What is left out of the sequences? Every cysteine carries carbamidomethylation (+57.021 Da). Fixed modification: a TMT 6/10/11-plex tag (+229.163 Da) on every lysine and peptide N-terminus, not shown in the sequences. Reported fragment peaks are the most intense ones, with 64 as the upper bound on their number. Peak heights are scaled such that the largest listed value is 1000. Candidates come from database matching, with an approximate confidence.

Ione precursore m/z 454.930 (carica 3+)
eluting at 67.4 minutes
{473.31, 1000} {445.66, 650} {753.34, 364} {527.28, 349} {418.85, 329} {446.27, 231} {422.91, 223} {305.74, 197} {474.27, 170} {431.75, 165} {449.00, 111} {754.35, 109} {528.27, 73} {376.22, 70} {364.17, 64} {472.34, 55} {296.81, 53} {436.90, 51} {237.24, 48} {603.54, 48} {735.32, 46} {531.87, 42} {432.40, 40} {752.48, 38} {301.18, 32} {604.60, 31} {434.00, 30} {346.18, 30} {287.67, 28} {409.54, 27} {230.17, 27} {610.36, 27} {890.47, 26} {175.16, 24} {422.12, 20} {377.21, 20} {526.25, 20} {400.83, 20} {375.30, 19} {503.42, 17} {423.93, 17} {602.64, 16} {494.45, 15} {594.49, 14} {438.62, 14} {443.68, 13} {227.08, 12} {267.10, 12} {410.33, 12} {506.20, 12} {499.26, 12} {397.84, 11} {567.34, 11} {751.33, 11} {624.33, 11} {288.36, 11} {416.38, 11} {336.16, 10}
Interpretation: APEPEHPK - firm
Formula: C56[13C]8H101N13[15N]2O17
Calculated monoisotopic mass: 1361.7709 Da
Backbone bonds with an ion: 6 of 7
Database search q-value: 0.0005
Precursor neutral mass: 1361.768 Da
Peptide ends: one end was not made by the enzyme
Residues the ladder does not order: P2-E3
Labelled peaks: 237.24 -> y2++, 301.18 -> b1, 305.74 -> y3++, 376.22 -> y1, 377.21 -> y1 M+1, 418.85 -> y5++, 445.66 -> b6++, 449.00 -> prec-H2O+++, 473.31 -> y2, 474.27 -> y2 M+1, 527.28 -> b3, 528.27 -> b3 M+1, 531.87 -> y7++, 610.36 -> y3, 624.33 -> b4, 735.32 -> b5-H2O, 753.34 -> b5, 754.35 -> b5 M+1, 890.47 -> b6

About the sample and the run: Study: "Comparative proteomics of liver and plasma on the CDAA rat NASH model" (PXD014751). In terms of species, the sample is from Rattus norvegicus. Sample details: strain: Han Wistar (RjHan:WI); time: 12 weeks on diet; diet: CDAA and CSAA animals mixed in one TMT plex. Cleaved with trypsin. Mass spectrometer: Orbitrap Fusion Lumos. Fragmentation method: CID. Fragment masses are of low resolution, good to about 0.5 m/z.